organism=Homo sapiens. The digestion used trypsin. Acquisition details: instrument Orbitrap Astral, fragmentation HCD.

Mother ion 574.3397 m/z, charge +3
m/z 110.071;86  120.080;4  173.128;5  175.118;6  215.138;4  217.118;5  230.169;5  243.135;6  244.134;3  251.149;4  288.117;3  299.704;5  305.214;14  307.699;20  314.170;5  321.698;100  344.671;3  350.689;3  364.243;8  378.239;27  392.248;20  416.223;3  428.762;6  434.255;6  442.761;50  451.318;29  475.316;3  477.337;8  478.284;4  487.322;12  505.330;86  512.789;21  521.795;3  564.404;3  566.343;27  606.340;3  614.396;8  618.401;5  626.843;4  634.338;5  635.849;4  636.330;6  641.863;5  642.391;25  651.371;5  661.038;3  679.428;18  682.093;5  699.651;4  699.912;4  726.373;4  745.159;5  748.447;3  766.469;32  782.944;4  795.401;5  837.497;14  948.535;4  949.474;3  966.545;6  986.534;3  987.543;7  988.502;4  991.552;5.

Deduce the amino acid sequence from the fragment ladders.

Precursor record: m/z 574.3397 | charge 3+ | neutral mass 1719.997 Da.

Take water plus a proton (19.018) as the start and read the y series from the C-terminus:
y1 451.318: +432.300 = K(+304.21)
y2 566.343: +115.025 = D
y3 679.428: +113.085 = L/I
y4 766.469: +87.041 = S
y5 837.497: +71.028 = A
y6 966.545: +129.048 = E
From the final y ion to the full peptide (MH+): 754.46 = a gap, not read here

b ions: N-terminus first, starting mass one proton (1.007):
b1 392.248: +391.241 = S with the terminal +304.21
b2 505.330: +113.082 = L/I
b3 642.391: +137.061 = H

Between the cleavages of b 642.391 and y 966.545, by the precursor mass: 113.08 = L/I

matched_peptide = (+304.21)-SLHLEASLDK(+304.21); calculated_mass = 1720.002 Da. The mass differences alone cannot distinguish L from I.

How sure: very high
Assignments:
110.07 → immonium H
215.14 → internal LE-CO
243.14 → internal LE
251.15 → internal LH
288.12 → internal EAS
305.21 → intact tag
314.17 → internal LEA
321.70 → b3++
378.24 → b4++
392.25 → b1
442.76 → b5++
451.32 → y1
477.34 → a2
478.28 → b6++
487.32 → b2-H2O
505.33 → b2
512.79 → b7-H2O++
521.80 → b7++
566.34 → y2
614.40 → a3
626.84 → b9-H2O++
635.85 → b9++
642.39 → b3
679.43 → y3
748.45 → y4-H2O
766.47 → y4
837.50 → y5
948.54 → y6-H2O
966.55 → y6